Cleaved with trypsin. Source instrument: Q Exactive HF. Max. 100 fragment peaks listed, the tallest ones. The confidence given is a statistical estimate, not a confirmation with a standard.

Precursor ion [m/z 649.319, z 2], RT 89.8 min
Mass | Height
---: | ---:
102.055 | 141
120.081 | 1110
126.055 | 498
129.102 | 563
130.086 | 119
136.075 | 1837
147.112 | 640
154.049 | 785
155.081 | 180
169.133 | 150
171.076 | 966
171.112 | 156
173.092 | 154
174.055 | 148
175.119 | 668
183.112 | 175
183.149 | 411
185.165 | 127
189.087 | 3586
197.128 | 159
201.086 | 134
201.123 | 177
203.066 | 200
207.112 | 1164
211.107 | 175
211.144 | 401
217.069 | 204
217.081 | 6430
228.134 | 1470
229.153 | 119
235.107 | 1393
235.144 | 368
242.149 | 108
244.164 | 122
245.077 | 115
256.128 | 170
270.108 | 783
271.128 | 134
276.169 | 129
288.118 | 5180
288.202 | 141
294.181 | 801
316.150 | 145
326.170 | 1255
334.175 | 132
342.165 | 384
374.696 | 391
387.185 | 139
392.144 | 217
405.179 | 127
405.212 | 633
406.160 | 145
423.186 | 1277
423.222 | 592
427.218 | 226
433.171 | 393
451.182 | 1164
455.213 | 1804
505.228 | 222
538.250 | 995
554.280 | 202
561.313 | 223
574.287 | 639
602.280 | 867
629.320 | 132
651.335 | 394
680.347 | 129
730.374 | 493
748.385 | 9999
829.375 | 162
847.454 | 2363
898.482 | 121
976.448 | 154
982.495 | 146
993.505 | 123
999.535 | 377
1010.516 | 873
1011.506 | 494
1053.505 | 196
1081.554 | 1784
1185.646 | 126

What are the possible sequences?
{"SEAYVPLDEFK": "99%"}

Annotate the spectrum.
- 147.112: y1
- 294.181: y2
- 423.222: y3
- 538.250: y4
- 651.335: y5
- 326.170: y5(2+)
- 748.385: y6
- 374.696: y6(2+)
- 847.454: y7
- 1010.516: y8
- 1081.554: y9
- 217.081: b2
- 288.118: b3
- 451.182: b4
- 129.102: y1-H2O
- 130.086: y1-NH3
- 276.169: y2-H2O
- 405.212: y3-H2O
- 730.374: y6-H2O
- 270.108: b3-H2O
- 433.171: b4-H2O
- 189.087: a2
- 423.186: a4
- 169.133: VP-CO internal
- 173.092: EA-CO internal
- 183.149: PL-CO internal
- 197.128: VP internal
- 201.086: EA internal
- 207.112: AY-CO internal
- 211.144: PL internal
- 235.107: AY internal
- 245.077: DE internal
- 334.175: AYV internal
- 392.144: DEF internal
- 455.213: PLDE internal
- 505.228: LDEF internal
- 602.280: PLDEF internal
- 102.055: imm E
- 120.081: imm F
- 136.075: imm Y

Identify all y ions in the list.
y1, y2, y3, y4, y5, y6, y7, y8 and y9.

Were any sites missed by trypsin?
Count: 0.